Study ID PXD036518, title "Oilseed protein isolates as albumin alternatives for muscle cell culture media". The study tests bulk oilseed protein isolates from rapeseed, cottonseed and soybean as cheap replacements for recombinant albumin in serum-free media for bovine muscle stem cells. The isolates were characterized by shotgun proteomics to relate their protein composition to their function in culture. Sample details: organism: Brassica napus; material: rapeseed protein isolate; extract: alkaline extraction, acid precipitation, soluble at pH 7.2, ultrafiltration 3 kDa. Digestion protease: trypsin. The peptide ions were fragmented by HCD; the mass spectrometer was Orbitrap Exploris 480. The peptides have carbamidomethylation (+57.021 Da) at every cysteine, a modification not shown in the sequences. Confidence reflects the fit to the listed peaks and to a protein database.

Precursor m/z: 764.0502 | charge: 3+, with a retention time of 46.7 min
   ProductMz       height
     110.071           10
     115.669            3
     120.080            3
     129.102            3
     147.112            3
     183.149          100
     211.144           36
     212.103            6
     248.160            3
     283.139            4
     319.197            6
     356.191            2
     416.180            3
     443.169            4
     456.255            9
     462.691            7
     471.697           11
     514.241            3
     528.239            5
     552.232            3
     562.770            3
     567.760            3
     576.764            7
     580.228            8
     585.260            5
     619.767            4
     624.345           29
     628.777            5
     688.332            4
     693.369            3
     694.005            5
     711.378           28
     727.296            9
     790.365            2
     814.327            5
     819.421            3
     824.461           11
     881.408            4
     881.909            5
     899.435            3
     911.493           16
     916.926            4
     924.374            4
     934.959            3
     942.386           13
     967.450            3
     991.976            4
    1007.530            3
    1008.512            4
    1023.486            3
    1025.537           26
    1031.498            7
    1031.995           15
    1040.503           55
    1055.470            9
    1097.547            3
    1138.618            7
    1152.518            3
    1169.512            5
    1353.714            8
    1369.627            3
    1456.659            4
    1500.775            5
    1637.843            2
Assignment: PLPNACHFSQINSLSPAHATK (0.99)
Molecular formula: C100H156N30O30S
Calculated mass: 2289.1324 Da
Bond coverage: 17 of 20
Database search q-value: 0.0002
Measured neutral mass: 2289.129 Da
Specificity: one end was not made by the enzyme
Fragment matches: 183.15 a2 | 1040.50 y19^2 | 211.14 b2 | 624.35 y6 | 711.38 y7 | 1025.54 y10 | 911.49 y9 | 1032.00 y19-NH3^2 | 824.46 y8 | 110.07 imm(H) | 456.26 y4 | 727.30 int(PNACHF) | 1353.71 y13 | 580.23 int(PNACH) | 1138.62 y11 | 1031.50 y19-H2O^2 | 576.76 b10^2 | 319.20 y3 | 212.10 int(PN) | 1500.78 y14 | 694.01 y19^3 | 283.14 int(PNA) | 991.98 y18^2 | 1008.51 y10-NH3 | 443.17 int(PNAC) | 248.16 y2 | 934.96 y17^2 | 1152.52 b10 | 1007.53 y10-H2O | 567.76 b10-H2O^2 | 147.11 y1 | 120.08 imm(F) | 129.10 y1-H2O | 899.44 y16^2 | 819.42 y15^2 | 693.37 y7-H2O | 1637.84 y15 | 790.37 b7 | 356.19 y7^2